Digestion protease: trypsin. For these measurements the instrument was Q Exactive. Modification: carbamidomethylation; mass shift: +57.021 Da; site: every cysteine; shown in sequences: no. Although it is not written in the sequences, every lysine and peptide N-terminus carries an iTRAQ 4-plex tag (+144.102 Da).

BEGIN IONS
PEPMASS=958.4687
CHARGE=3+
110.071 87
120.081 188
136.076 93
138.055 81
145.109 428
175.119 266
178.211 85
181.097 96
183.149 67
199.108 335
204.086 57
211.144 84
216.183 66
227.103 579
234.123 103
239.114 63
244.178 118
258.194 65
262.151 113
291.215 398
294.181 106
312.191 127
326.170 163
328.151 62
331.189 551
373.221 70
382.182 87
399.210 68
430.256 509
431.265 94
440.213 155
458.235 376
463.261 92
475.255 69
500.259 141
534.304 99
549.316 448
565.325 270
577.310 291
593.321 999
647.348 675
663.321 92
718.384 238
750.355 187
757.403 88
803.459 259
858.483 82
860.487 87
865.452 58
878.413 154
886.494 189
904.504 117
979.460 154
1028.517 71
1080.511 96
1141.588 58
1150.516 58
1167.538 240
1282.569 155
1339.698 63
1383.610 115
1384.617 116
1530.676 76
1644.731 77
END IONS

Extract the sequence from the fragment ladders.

The precursor m/z of 958.4687 at charge 3+ translates to a neutral mass of 2872.384 Da.

y ions: C-terminus first, starting mass water plus a proton (19.018):
y1 175.119: +156.101 = R
y2 262.151: +87.032 = S
y3 399.210: +137.059 = H
y4 500.259: +101.049 = T
y5 663.321: +163.062 = Y
y6 750.355: +87.034 = S
y7 878.413: +128.058 = Q
y8 979.460: +101.047 = T
y9 1080.511: +101.051 = T
y10 1167.538: +87.027 = S
y11 1282.569: +115.031 = D
y12 1383.610: +101.041 = T
y13 1530.676: +147.066 = F
y14 1644.731: +114.055 = N
From: last y ion; to: whole peptide (MH+); difference: 1228.66 = an unresolved gap

b series, N-terminal residue first, counted from a proton (1.007):
b1 331.189: +330.182 = W with the terminal +144.10
b2 430.256: +99.067 = V
b3 593.321: +163.065 = Y
b5 803.459: +210.138 = tentatively L/I + P, order unknown
b6 904.504: +101.045 = T

Given the precursor mass, the b ion at 904.504 and the y ion at 1644.731 break bonds that are 325.16 apart: an unresolved gap

Putting the steps together: WVY[gap 210.138]T[gap 325.16]NFTDSTTQSYTHSR. This is not a full sequence.

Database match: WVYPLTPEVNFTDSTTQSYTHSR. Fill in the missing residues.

210.138: PL, 210.137 by calculation
325.16: PEV, 325.164 by calculation
Peptide mass: 2872.379 Da (calculated).

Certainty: 99%
Peaks accounted for: 110.07 = imm(H) | 120.08 = imm(F) | 136.08 = imm(Y) | 145.11 = whole tag | 175.12 = y1 | 181.10 = int. TP-H2O | 183.15 = int. PL-CO | 199.11 = int. TP | 211.14 = int. PL | 227.10 = int. PE | 239.11 = int. TH | 262.15 = y2 | 294.18 = int. PLT-H2O | 312.19 = int. PLT | 326.17 = int. PEV | 328.15 = int. TPE | 331.19 = b1 | 382.18 = y3-NH3 | 399.21 = y3 | 430.26 = b2 | 440.21 = int. PEVN | 475.26 = int. YPLT | 500.26 = y4 | 565.33 = a3 | 593.32 = b3 | 663.32 = y5 | 750.36 = y6 | 803.46 = b5 | 878.41 = y7 | 886.49 = b6-H2O | 904.50 = b6 | 979.46 = y8 | 1080.51 = y9 | 1150.52 = y10-NH3 | 1167.54 = y10 | 1282.57 = y11 | 1383.61 = y12 | 1384.62 = y12 13C | 1530.68 = y13 | 1644.73 = y14